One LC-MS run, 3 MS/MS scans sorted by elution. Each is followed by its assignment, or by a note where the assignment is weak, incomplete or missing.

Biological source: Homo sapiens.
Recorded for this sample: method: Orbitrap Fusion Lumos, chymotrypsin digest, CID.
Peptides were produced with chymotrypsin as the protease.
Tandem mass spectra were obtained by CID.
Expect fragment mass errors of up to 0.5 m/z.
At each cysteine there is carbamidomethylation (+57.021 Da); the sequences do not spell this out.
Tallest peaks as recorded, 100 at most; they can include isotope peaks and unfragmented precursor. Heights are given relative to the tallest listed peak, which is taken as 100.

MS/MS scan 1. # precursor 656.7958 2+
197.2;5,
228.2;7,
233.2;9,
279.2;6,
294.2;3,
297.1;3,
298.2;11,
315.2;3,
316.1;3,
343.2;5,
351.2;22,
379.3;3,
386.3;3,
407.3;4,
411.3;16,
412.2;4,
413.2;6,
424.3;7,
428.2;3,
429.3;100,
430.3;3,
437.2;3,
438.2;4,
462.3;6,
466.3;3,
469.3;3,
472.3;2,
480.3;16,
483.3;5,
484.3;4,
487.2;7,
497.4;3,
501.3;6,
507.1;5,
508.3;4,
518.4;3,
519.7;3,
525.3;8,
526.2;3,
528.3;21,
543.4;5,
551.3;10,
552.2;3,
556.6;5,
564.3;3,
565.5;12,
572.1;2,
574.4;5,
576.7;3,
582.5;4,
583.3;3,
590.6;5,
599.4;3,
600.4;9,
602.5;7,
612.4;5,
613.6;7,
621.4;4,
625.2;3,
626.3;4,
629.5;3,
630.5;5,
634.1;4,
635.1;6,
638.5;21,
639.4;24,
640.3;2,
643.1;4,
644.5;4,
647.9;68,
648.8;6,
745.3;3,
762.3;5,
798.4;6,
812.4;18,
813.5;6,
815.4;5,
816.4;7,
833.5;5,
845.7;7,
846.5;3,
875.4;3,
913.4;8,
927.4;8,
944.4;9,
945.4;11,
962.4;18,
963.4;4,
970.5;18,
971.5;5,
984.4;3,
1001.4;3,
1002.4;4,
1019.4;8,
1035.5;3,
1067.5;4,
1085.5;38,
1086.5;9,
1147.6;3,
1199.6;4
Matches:
  LNN[Deamidated]GTCTAEGKF (confidence 0.99)
Mods: deamidation on N3
Share of listed intensity explained: 44%
Backbone bonds with an ion: 10 of 11
Source protein: Complement factor I (CFI, P05156)
Residues: 101-112
Species: Homo sapiens
Stretches of unproven order: C6-T7
Fragment ions:
228.2,b2
294.2,y2
315.2,a3
343.2,b3
351.2,y3
462.3,y4-H2O
480.3,y4
483.3,b5-H2O
501.3,b5
551.3,y5
552.2,y5+i
600.4,y11(2+)
647.9,prec-H2O(2+)
745.3,b7-NH3
762.3,b7
812.4,y7
813.5,y7+i
815.4,b8-H2O
816.4,b8-NH3
833.5,b8
913.4,y8
944.4,b9-H2O
945.4,b9-NH3
962.4,b9
963.4,b9+i
970.5,y9
971.5,y9+i
1001.4,b10-H2O
1002.4,b10-NH3
1019.4,b10
1067.5,y10-H2O
1085.5,y10
1086.5,y10+i
1147.6,b11
1199.6,y11

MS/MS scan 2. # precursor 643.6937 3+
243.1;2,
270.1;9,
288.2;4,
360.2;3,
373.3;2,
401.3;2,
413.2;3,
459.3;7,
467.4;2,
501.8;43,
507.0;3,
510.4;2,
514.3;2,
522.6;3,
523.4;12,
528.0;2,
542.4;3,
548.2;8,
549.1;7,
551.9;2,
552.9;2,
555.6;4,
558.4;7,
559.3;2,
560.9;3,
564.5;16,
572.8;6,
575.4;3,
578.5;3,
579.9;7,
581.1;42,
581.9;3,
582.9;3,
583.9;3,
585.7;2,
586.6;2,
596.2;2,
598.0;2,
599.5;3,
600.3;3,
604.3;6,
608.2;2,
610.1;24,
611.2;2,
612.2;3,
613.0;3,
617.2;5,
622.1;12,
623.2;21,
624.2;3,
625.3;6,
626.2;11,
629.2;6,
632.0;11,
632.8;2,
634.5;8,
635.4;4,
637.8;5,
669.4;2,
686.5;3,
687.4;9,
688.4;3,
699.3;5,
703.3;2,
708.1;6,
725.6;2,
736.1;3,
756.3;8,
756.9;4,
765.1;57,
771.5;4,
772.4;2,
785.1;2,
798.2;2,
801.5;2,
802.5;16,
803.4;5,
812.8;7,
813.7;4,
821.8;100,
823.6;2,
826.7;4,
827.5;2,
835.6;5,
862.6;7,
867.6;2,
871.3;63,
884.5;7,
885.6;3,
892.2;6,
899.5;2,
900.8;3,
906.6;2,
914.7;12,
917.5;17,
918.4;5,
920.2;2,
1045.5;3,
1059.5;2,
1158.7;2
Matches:
  TSVINQKLKDDEVAQLK (confidence 0.99)
Mods: none
Share of listed intensity explained: 61%
Backbone bonds with an ion: 10 of 16
Source protein: L-lactate dehydrogenase B chain (LDHB, P07195)
Residues: 302-318
Species: Homo sapiens
Termini: one end was not made by the enzyme
Stretches of unproven order: N5-K7, V13-K17
Fragment ions:
270.1,b3-H2O
288.2,b3
401.3,b4
523.4,y9(2+)
548.2,y14(3+)
558.4,y5
559.3,y5+i
564.5,b10(2+)
579.9,y10(2+)
581.1,y15(3+)
610.1,y16(3+)
622.1,b11(2+)
625.3,b6-H2O
626.2,b6-NH3
687.4,y6
688.4,y6+i
765.1,y13(2+)
802.5,y7
803.4,y7+i
821.8,y14(2+)
871.3,y15(2+)
884.5,b8
885.6,b8+i
914.7,y16(2+)
917.5,y8
918.4,y8+i
1045.5,y9
1158.7,y10

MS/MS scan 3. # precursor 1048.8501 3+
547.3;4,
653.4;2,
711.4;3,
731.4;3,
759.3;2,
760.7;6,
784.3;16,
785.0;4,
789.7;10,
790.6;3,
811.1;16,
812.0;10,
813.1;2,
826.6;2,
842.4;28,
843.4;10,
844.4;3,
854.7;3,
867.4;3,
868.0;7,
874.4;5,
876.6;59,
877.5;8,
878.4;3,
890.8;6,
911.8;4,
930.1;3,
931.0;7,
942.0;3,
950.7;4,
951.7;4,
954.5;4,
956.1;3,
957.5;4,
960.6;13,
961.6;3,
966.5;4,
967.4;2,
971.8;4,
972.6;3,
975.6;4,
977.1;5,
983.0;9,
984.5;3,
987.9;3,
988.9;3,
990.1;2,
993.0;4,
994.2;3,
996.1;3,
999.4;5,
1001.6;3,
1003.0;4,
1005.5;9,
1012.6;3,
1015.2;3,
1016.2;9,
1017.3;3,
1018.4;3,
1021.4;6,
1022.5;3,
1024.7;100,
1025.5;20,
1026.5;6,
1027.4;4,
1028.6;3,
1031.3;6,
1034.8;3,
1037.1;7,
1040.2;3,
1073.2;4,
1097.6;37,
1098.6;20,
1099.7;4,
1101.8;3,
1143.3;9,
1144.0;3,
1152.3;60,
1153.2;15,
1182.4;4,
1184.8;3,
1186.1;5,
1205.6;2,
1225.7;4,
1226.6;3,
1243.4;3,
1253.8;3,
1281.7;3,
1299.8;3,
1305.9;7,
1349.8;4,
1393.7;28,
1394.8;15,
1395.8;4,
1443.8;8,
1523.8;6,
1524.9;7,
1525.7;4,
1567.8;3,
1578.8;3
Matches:
  RFDQPDDFKGVN[Deamidated]VTMPAQPGTPPLSSTQL (confidence 0.80)
Fragment ions:
547.3,b4
759.3,b6
811.1,b14(2+)
842.4,y8
843.4,y8+i
874.4,b7
876.6,b15(2+)
960.6,b17(2+)
1005.5,b28(3+)
1021.4,b8
1022.5,b8+i
1024.7,b18(2+)
1097.6,y11
1098.6,y11+i
1152.3,b21(2+)
1225.7,y12
1226.6,y12+i
1393.7,y14
1394.8,y14+i
1524.9,y15
1525.7,y15+i